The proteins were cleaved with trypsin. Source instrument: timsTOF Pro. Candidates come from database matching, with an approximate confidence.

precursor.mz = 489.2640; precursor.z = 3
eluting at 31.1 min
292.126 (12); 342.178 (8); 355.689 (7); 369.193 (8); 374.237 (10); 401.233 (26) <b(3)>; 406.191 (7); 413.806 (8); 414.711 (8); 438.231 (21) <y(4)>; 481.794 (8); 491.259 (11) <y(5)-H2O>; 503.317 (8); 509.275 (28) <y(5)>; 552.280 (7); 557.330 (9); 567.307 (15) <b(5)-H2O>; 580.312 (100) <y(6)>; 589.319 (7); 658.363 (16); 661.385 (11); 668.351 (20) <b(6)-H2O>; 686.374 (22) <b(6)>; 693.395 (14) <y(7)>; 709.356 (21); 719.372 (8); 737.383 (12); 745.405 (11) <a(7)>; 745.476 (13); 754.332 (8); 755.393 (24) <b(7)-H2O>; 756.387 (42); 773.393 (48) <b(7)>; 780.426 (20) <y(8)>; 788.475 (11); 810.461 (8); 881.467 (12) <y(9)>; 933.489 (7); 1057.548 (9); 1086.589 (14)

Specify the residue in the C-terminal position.
Lysine, written K.

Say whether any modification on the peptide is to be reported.
Nope.

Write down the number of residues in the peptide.
Its length is 14 residues.

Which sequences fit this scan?
1) RMIPSTSIAAGFSK | 0.99

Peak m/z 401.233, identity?
What appears at m/z 401.233 is b(3), namely the first 3 residues (RMI), charge 1+.

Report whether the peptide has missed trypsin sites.
The sequence shows 1: after R1.